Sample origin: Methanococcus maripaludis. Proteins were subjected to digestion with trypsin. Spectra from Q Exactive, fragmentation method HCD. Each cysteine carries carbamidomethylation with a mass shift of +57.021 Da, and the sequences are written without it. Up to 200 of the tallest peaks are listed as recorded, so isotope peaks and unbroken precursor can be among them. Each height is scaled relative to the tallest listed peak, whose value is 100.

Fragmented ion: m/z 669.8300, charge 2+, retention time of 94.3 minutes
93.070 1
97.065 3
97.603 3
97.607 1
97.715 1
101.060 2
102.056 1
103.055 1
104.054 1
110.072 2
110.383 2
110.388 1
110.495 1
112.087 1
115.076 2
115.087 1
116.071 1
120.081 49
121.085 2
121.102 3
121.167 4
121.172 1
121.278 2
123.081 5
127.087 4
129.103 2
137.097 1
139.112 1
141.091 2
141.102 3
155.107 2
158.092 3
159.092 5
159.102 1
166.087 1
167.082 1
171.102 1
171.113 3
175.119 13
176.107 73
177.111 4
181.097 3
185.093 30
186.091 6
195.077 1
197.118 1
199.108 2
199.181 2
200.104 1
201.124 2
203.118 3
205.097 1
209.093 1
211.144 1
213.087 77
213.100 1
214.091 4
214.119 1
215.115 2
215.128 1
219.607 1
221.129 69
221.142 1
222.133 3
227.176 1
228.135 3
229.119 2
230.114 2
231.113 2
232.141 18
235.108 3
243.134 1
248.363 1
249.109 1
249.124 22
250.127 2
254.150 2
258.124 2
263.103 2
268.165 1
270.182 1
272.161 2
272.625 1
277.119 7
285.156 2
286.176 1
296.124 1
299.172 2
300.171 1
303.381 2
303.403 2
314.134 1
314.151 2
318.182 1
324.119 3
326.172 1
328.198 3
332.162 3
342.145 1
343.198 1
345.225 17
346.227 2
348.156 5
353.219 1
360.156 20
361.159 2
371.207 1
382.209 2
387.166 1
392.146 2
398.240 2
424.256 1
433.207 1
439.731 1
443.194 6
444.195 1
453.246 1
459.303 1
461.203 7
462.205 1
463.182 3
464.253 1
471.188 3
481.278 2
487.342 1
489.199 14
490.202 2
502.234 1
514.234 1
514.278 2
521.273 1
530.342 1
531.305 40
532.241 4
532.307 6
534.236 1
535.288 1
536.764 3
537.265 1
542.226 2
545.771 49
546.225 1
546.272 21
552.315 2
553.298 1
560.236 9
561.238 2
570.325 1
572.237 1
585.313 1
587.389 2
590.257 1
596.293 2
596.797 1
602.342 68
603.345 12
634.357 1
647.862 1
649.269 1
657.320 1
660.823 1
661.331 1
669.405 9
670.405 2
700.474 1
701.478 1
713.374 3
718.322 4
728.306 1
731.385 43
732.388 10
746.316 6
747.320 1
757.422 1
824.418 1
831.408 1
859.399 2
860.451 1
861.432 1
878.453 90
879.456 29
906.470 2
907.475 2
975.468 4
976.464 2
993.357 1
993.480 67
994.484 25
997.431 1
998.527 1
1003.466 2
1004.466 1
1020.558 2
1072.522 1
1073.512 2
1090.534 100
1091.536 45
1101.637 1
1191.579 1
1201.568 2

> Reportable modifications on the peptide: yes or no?
No modifications to list.

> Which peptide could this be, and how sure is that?
FTPDFEAWLGR (prob. 99%)

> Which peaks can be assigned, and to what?
175.119: y_1
232.141: y_2
345.225: y_3
531.305: y_4
602.342: y_5
731.385: y_6
878.453: y_7
439.731: y_7^2
993.480: y_8
1090.534: y_9
545.771: y_9^2
1191.579: y_10
596.293: y_10^2
249.124: b_2
461.203: b_4
158.092: y_1-17
215.115: y_2-17
328.198: y_3-17
514.278: y_4-17
585.313: y_5-17
713.374: y_6-18
860.451: y_7-18
861.432: y_7-17
975.468: y_8-18
1072.522: y_9-18
1073.512: y_9-17
536.764: y_9-18^2
231.113: b_2-18
443.194: b_4-18
590.257: b_5-18
221.129: a_2
318.182: a_3
433.207: a_4
660.823: prec-18^2
171.113: internal-LG
181.097: internal-TP-18
185.093: internal-PD-28
199.108: internal-TP
213.087: internal-PD
235.108: internal-DF-28
258.124: internal-AW
263.103: internal-DF
277.119: internal-FE
296.124: internal-TPD-18
300.171: internal-WL
314.134: internal-TPD
348.156: internal-FEA
360.156: internal-PDF
371.207: internal-AWL
387.166: internal-EAW
392.146: internal-DFE
463.182: internal-DFEA
489.199: internal-PDFE
534.236: internal-FEAW
560.236: internal-PDFEA
746.316: internal-PDFEAW
102.056: imm E
112.087: imm R-17
120.081: imm F
159.092: imm W
121.085: imm F iso1
214.091: internal-PD iso1
222.133: a_2 iso1
250.127: b_2 iso1
346.227: y_3 iso1
361.159: internal-PDF iso1
444.195: b_4-18 iso1
462.205: b_4 iso1
490.202: internal-PDFE iso1
532.307: y_4 iso1
537.265: y_9-18^2 iso1
546.272: y_9^2 iso1
561.238: internal-PDFEA iso1
596.797: y_10^2 iso1
603.345: y_5 iso1
661.331: prec-18^2 iso1
732.388: y_6 iso1
747.320: internal-PDFEAW iso1
879.456: y_7 iso1
976.464: y_8-18 iso1
994.484: y_8 iso1
1091.536: y_9 iso1